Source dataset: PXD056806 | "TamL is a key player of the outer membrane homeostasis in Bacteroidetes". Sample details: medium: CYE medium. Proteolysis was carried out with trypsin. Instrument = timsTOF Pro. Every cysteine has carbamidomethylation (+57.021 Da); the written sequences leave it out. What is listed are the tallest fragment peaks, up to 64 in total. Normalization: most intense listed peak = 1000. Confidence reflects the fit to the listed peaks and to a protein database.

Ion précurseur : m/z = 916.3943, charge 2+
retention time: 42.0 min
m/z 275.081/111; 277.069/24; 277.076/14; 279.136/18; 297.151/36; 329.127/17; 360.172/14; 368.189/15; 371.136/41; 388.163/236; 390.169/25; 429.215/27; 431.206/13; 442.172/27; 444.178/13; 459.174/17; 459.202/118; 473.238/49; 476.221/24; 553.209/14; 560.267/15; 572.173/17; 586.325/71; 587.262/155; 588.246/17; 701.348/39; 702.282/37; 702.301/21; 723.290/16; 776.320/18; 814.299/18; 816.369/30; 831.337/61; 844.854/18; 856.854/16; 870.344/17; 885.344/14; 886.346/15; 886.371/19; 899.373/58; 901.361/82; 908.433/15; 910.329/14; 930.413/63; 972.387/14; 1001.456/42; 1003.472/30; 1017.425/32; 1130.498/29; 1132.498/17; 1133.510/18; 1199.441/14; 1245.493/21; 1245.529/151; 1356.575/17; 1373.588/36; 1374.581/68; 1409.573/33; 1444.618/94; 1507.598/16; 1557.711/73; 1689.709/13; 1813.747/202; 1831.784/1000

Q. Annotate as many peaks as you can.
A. 1831.784 precursor, 388.163 b3, 587.262 b5, 1245.529 y10, 459.202 b4, 275.081 b2, 1444.618 y12, 1557.711 y13, 586.325 y4, 930.413 y7, 831.337 b7, 473.238 y3, 1001.456 y8, 371.136 b3-NH3, 701.348 y5, 702.282 b6, 1373.588 y11, 816.369 y6, 1130.498 y9, 442.172 b4-NH3, 814.299 b7-NH3, 1356.575 y11-NH3, 886.346 b8-NH3 isotope, 360.172 a3, 885.344 b8-NH3, 431.206 a4

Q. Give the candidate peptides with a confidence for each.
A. NCLAQDEANDDLYYK
How sure: 99%

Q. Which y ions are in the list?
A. y3, y4, y5, y6, y7, y8, y9, y10, y11, y12 and y13.

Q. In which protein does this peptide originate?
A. Quinol:cytochrome C oxidoreductase (BKM63_09195, A0A1J7BWI5), residues 227 to 241 (not unique: other genes encoding it, 1).

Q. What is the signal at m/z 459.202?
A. m/z 459.202 corresponds to b4, i.e. the first 4 residues (NCLA), charge 1+.

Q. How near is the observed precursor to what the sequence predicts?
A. Theory gives m/z 916.3938; the error is then +0.5 ppm.